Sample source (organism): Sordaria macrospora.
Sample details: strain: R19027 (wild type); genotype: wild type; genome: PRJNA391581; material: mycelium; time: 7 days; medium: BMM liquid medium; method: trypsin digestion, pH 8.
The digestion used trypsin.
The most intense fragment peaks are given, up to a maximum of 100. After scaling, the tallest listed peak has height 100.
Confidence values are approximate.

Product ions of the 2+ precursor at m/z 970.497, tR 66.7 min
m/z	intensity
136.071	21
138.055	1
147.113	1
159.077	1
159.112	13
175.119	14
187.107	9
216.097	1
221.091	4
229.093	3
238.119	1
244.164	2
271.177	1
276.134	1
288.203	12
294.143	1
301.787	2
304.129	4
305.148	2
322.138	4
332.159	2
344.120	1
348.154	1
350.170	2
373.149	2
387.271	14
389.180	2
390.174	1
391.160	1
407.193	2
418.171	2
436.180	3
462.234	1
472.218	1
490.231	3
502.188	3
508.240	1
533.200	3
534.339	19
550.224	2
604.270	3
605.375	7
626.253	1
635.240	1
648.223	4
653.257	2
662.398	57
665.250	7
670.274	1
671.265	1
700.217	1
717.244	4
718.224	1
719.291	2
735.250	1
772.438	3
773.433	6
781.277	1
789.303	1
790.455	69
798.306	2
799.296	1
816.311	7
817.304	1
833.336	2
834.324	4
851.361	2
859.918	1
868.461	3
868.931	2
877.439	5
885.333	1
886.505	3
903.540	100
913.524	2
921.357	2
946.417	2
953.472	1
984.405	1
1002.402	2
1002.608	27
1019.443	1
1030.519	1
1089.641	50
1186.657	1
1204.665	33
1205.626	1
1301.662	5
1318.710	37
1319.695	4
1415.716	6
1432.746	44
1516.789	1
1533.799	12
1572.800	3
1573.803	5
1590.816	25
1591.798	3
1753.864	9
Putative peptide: SVYGTNNDSVIQGAFVIR, probability 99%
Modifications: none; Molecular formula: C85H134N24O28; Explained intensity: 82%; Source protein: Uncharacterized protein (SMACR_02671, A0A8S9A356); Organism: Sordaria macrospora; Observed mass: 1938.979 Da; Specificity: one end was not made by the enzyme
Ion assignments: internal-GT 159.077; a2 159.112; y1 175.119; b2 187.107; internal-TN 216.097; internal-YG 221.091; internal-NN 229.093; y2-NH3 271.177; internal-GAF 276.134; y2 288.203; internal-YGT-H2O 304.129; internal-YGT 322.138; b3-H2O 332.159; internal-NND 344.120; b3 350.170; y3 387.271; b4-H2O 389.180; b4 407.193; internal-YGTN 436.180; b5-H2O 490.231; b5 508.240; y4 534.339; b6-H2O 604.270; y5 605.375; y6 662.398; y7-NH3 773.433; y7 790.455; b8-H2O 833.336; b8-NH3 834.324; y16-NH3^2 868.931; y16^2 877.439; y8-NH3 886.505; y8 903.540; b9-NH3 921.357; y9 1002.608; b10-H2O 1019.443; y10 1089.641; y11-H2O 1186.657; y11 1204.665; y12 1318.710; y13-NH3 1415.716; y13 1432.746; y14 1533.799; y15-H2O 1572.800; y15-NH3 1573.803; y15 1590.816